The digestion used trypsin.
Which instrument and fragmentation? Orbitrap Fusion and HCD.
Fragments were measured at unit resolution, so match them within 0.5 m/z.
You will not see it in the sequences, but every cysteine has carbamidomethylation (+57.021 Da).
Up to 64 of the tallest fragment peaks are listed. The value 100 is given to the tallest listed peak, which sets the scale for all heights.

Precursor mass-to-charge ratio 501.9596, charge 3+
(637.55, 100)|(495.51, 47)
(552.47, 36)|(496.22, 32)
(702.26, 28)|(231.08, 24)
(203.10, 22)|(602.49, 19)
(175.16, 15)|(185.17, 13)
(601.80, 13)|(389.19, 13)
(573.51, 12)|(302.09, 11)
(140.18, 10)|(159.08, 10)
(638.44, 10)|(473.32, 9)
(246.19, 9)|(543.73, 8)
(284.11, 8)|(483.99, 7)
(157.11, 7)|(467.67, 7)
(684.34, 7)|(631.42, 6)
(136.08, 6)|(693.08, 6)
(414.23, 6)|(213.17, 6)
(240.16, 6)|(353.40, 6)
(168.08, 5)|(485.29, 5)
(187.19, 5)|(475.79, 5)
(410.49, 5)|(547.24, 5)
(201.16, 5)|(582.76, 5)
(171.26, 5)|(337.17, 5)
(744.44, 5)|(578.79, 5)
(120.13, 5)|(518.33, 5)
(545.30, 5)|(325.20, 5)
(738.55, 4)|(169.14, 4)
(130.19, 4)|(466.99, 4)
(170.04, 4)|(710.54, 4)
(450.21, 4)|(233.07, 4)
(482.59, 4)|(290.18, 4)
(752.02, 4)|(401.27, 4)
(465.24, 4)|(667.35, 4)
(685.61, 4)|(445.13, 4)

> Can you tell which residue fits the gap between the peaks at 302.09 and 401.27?
Peak-to-peak difference 99.18; matches valine (V), residue mass 99.07.

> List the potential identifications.
TEAVLTQILGFRR (confident, 99%)

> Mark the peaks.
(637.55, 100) y11^2|(495.51, 47) y8^2
(552.47, 36) y9^2|(496.22, 32) ?
(702.26, 28) y12^2|(231.08, 24) b2
(203.10, 22) a2|(602.49, 19) ?
(175.16, 15) y1|(185.17, 13) ?
(601.80, 13) y10^2|(389.19, 13) ?
(573.51, 12) ?|(302.09, 11) b3
(140.18, 10) ?|(159.08, 10) ?
(638.44, 10) ?|(473.32, 9) ?
(246.19, 9) ?|(543.73, 8) ?
(284.11, 8) ?|(483.99, 7) ?
(157.11, 7) ?|(467.67, 7) ?
(684.34, 7) ?|(631.42, 6) ?
(136.08, 6) ?|(693.08, 6) ?
(414.23, 6) ?|(213.17, 6) ?
(240.16, 6) ?|(353.40, 6) ?
(168.08, 5) ?|(485.29, 5) ?
(187.19, 5) ?|(475.79, 5) ?
(410.49, 5) ?|(547.24, 5) ?
(201.16, 5) ?|(582.76, 5) ?
(171.26, 5) ?|(337.17, 5) ?
(744.44, 5) ?|(578.79, 5) ?
(120.13, 5) F immonium|(518.33, 5) ?
(545.30, 5) ?|(325.20, 5) ?
(738.55, 4) ?|(169.14, 4) ?
(130.19, 4) ?|(466.99, 4) ?
(170.04, 4) ?|(710.54, 4) ?
(450.21, 4) ?|(233.07, 4) ?
(482.59, 4) ?|(290.18, 4) ?
(752.02, 4) ?|(401.27, 4) b4
(465.24, 4) ?|(667.35, 4) ?
(685.61, 4) ?|(445.13, 4) ?

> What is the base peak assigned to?
Identity of m/z 637.55: y11^2 - the last 11 residues (AVLTQILGFRR), charge 2+.

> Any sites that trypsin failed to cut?
Number missed: 1, directly after R12.

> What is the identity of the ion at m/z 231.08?
The peak at m/z 231.08 is assigned to b2, which represents the first 2 residues (TE), charge 1+.

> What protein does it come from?
Ring-cleaving dioxygenase (KEC54_13105, A0AAX3WPD1), residues 166 to 178; number of other genes with the same peptide: 1.